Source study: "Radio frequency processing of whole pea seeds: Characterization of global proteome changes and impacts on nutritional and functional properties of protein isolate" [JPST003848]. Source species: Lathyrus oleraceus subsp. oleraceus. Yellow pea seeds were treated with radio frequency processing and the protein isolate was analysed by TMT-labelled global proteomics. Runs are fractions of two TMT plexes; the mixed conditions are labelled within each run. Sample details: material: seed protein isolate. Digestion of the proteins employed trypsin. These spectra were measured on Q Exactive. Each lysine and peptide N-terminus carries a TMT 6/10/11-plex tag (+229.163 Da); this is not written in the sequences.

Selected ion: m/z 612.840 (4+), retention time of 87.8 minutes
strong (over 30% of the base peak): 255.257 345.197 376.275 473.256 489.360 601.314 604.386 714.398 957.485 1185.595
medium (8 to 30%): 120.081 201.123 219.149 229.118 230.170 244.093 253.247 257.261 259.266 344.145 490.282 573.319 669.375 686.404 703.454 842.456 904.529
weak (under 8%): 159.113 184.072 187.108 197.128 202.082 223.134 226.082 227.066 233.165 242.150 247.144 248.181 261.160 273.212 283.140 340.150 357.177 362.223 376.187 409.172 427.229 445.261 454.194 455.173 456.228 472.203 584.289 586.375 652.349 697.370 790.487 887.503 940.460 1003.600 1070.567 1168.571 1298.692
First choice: N(+0.98)QQLQDLDLFVNSVDLK - toss-up, 45%; N(+0.98)QQLQDLDIFVNSVDIK - toss-up, 45%
Peak assignments (first sequence): {"376.275": "y1", "489.360": "y2", "604.386": "y3", "703.454": "y4", "790.487": "y5", "904.529": "y6", "1003.600": "y7", "345.197": "b1", "473.256": "b2", "601.314": "b3", "714.398": "b4", "842.456": "b5", "957.485": "b6", "1070.567": "b7", "1185.595": "b8", "586.375": "y3-H2O", "887.503": "y6-NH3", "456.228": "b2-NH3", "584.289": "b3-NH3", "697.370": "b4-NH3", "940.460": "b6-NH3", "1168.571": "b8-NH3", "445.261": "a2", "573.319": "a3", "686.404": "a4", "159.113": "internal SV-CO", "184.072": "internal NS-H2O", "187.108": "internal SV", "201.123": "internal DL-CO", "202.082": "internal NS", "219.149": "internal FV-CO", "229.118": "internal DL", "233.165": "internal LF-CO", "242.150": "internal QL", "244.093": "internal QD", "247.144": "internal FV", "261.160": "internal LF", "344.145": "internal DLD", "357.177": "internal LQD", "376.187": "internal DLF", "472.203": "internal QDLD", "120.081": "F immonium", "230.170": "tag ion"}